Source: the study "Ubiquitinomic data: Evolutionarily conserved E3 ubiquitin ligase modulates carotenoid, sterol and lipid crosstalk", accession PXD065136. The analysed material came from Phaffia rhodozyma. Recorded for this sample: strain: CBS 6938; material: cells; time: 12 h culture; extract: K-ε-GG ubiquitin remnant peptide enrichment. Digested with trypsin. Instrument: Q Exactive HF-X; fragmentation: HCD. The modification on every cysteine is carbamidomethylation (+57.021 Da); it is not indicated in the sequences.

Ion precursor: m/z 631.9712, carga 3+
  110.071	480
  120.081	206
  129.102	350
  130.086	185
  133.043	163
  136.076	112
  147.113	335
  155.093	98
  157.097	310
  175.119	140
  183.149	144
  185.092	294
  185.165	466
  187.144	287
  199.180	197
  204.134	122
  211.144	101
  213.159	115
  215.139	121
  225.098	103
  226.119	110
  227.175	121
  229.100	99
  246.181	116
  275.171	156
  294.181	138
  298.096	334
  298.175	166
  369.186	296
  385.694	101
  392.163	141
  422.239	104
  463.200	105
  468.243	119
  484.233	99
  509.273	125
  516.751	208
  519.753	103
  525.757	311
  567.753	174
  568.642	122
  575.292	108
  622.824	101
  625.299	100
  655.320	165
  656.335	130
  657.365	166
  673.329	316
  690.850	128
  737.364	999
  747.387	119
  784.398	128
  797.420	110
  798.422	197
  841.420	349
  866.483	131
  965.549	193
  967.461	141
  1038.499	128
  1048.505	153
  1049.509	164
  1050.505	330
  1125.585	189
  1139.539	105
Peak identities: {"110.071": "immonium H", "120.081": "immonium F", "129.102": "y1-18", "130.086": "y1-17", "133.043": "immonium C(cam)", "136.076": "immonium Y", "147.113": "y1", "226.119": "int(PAG)", "275.171": "y2", "369.186": "y6^2", "385.694": "b7^2", "392.163": "int(PMY)", "463.200": "int(PMYA)", "509.273": "y4", "655.320": "b6-18", "673.329": "b6", "737.364": "y6", "841.420": "b8", "1139.539": "b11-18"}
Best hit: SVHTFTPAGCVPMYAQK [90%]
Formula: C84H128N22O24S2 | Calculated mass: 1892.8913 Da | Precursor mass error: +0.2 ppm | Share of listed intensity explained: 39% | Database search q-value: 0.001 | Protein match: Cytochrome c oxidase, subunit VIa/COX13 (A0A0F7SHP4) | Protein positions: 25-41 | Protein's organism: Phaffia rhodozyma | Order taken from the database: S1-T6, G9-V11, P12-M13, Y14-A15